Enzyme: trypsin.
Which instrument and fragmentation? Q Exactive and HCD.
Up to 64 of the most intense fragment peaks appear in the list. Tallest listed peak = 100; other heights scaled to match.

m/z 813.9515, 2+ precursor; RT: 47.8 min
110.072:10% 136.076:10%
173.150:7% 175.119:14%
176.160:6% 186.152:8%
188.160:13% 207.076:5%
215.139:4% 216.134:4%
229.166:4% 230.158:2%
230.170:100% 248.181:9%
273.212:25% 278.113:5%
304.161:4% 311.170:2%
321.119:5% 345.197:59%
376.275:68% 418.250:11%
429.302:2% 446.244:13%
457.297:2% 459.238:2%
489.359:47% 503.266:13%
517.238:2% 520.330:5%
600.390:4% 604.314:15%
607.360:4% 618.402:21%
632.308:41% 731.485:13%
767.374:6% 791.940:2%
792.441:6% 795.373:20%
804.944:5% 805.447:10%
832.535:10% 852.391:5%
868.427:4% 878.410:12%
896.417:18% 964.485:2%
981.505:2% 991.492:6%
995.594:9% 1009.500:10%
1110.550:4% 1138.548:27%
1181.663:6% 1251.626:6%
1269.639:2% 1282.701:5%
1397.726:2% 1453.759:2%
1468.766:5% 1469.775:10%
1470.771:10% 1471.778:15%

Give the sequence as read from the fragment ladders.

Converting the precursor at m/z 813.9515 (2+) to neutral mass gives 1625.888 Da.

y series, read from the C-terminus, beginning at water plus a proton (19.018):
y1 376.275: +357.257 = K(+229.16)
y2 489.359: +113.084 = L/I
y3 618.402: +129.043 = E
y4 731.485: +113.083 = L/I
y5 832.535: +101.050 = T
y6 995.594: +163.059 = Y
y 1181.663: +186.069 = a gap consistent with W, or A + D, or E + G
y 1282.701: +101.038 = T
Spacing between the final y ion and MH+: 344.19 = D with the terminal +229.16

b ladder as read from the N-terminus, with a proton (1.007) as the base:
b1 345.197: +344.190 = D with the terminal +229.16
b2 446.244: +101.047 = T
b3 503.266: +57.022 = G
b4 632.308: +129.042 = E
b5 795.373: +163.065 = Y
b6 896.417: +101.044 = T
b7 1009.500: +113.083 = L/I
b8 1138.548: +129.048 = E
b9 1251.626: +113.078 = L/I
Delta (MH+ - H2O - last b): 357.26 = K(+229.16)

We match the spectrum to [+229.1629]-DTGEYTLELK[+229.1629], calculated mass 1625.892 Da. These steps cannot tell L from I.

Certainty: 99%
Peak assignments: y1 376.275, y2 489.359, y3 618.402, y4 731.485, y5 832.535, y6 995.594, y8 1181.663, y9 1282.701, b1 345.197, b2 446.244, b3 503.266, b4 632.308, b5 795.373, b6 896.417, b7 1009.500, b8 1138.548, b9 1251.626, y3-H2O 600.390, b6-H2O 878.410, b7-H2O 991.492, a2 418.250, a4 604.314, a5 767.374, a6 868.427, a7 981.505, a8 1110.550, precursor-H2O^2 804.944, precursor-NH3^2 805.447, internal TL 215.139, imm Y 136.076, tag ion 230.170